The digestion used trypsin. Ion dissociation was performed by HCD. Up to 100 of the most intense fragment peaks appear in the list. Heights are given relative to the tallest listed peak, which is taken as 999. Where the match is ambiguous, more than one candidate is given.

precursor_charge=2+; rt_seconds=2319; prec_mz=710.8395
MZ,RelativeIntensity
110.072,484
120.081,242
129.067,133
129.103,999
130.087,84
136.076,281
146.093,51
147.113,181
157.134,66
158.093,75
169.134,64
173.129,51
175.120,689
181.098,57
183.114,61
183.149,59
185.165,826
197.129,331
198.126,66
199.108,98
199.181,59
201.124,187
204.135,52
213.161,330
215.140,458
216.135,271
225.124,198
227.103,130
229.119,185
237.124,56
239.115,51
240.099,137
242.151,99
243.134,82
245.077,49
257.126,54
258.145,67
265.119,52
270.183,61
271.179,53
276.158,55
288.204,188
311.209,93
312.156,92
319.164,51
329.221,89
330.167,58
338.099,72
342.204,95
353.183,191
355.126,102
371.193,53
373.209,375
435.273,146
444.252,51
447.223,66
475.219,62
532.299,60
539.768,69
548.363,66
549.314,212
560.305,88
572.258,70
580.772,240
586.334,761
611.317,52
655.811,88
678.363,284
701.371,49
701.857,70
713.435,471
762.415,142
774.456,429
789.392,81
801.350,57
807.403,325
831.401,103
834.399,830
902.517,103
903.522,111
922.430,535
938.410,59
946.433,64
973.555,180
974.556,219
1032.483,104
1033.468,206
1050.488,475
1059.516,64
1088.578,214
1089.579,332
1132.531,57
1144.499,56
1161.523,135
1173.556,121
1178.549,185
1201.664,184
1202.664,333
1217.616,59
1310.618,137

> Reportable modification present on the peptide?
No reportable modification.

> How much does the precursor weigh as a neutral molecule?
Taking the proton mass 1.00728 off the m/z and then multiplying by 2 gives 1419.664 Da.

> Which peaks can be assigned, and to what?
ion	m/z
y1+ +R	175.120
y2+ +I	288.204
y3+ +F	435.273
y4+ +N	549.314
y5+ +E	678.363
y6+ +E	807.403
y7+ +D	922.430
y8+ +Q	1050.488
y9+ +Q	1178.549
b2+ +EL	243.134
b3+ +Q	371.193
y1-NH3+	158.093
y2-NH3+	271.179
y6-H2O+	789.392
y8-H2O+	1032.483
y8-NH3+	1033.468
y9-NH3+	1161.523
y9-H2O++	580.772
b2-H2O+	225.124
b3-H2O+	353.183
a2+	215.140
immonium F	120.081

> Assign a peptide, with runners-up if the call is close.
ELQQDEENFIR
Confidence: 99%
Another precursor seems to contribute: IVEVTYIHNLDGYTHPEK, 3+, precursor 710.03. Ions: y1+ 147.113, b2+ 213.161, y2+ 276.158, b3+ 342.204, y3+ 373.209, y5+ 611.317, y7+ 831.401, y8+ 946.433, y9+ 1059.516, y10+ 1173.556, y11+ 1310.618